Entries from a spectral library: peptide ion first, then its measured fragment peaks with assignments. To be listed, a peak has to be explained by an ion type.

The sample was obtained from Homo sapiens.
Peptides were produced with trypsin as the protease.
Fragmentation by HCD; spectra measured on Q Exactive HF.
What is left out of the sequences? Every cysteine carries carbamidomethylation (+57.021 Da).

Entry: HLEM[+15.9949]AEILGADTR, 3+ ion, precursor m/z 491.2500
102.0558	46	immonium E
110.0721	58	immonium H
175.1195	81	y_1
276.1679	100	y_2
519.2565	97	y_5
598.2680	35	b_5
632.3329	49	y_6
727.3101	63	b_6
Match confidence: 99%

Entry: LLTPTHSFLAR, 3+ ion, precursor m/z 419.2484
110.0719	38	immonium H
120.0814	96	immonium F
175.1198	56	y_1
199.1815	100	a_2
227.1752	26	b_2
356.6994	19	y_6-H2O²⁺
359.2418	13	y_3
365.7042	60	y_6²⁺
407.2256	17	y_7-H2O²⁺
416.2302	18	y_7²⁺
464.7579	45	y_8²⁺
506.2999	37	y_4
575.3223	16	y_5-H2O
576.3171	13	y_5-NH3
593.3442	71	y_5
730.4075	43	y_6
831.4478	35	y_7
928.5005	15	y_8
Match confidence: 99%